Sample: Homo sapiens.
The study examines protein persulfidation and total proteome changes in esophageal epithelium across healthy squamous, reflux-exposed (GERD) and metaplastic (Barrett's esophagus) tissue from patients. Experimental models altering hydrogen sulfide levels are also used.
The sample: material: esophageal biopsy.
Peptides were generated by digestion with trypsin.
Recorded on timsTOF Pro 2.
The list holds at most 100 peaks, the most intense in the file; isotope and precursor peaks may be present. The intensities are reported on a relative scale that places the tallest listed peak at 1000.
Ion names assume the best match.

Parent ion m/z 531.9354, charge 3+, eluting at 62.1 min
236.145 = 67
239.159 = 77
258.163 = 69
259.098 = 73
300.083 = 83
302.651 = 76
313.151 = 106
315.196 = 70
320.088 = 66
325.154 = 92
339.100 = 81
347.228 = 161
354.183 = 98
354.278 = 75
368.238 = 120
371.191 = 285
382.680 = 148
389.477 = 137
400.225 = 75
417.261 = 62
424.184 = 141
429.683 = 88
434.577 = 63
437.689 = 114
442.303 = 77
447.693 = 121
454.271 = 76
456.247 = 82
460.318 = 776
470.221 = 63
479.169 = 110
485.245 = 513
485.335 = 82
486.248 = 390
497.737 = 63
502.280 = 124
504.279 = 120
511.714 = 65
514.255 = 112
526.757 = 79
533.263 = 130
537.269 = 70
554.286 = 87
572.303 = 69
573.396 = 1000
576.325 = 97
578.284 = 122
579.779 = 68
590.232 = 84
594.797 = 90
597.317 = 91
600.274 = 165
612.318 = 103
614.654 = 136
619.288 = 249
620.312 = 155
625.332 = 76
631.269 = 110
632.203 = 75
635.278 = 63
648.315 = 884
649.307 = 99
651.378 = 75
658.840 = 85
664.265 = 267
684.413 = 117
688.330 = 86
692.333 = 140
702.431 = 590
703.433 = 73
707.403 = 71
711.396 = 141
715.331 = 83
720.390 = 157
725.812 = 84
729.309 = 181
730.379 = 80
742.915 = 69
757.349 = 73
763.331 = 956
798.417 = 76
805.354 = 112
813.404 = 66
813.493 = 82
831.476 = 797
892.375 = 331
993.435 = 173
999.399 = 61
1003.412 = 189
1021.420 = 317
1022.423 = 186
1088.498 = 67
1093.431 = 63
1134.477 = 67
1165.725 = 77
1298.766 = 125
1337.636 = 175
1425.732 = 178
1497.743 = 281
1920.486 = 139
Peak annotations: 347.228 (y3 +SLK), 460.318 (y4 +I), 573.396 (y5 +I), 702.431 (y6 +E), 831.476 (y7 +E), 485.245 (b4), 648.315 (b5 +Y), 763.331 (b6 +D), 892.375 (b7 +E), 1021.420 (b8 +E), 442.303 (y4-H2O), 631.269 (b5-NH3), 437.689 (b7-H2O²⁺), 1003.412 (b8-H2O), 620.312 (a5), 703.433 (y6 M+1), 1022.423 (b8 M+1)
Possible peptides:
1) VRNN[Deamidated]YDEEIISLK | 50%
2) VRN[Deamidated]NYDEEIISLK | 40%
Protein: Desmoplakin (DSP, P15924)
Position in protein: 1351-1363
Precursor neutral mass: 1592.784 Da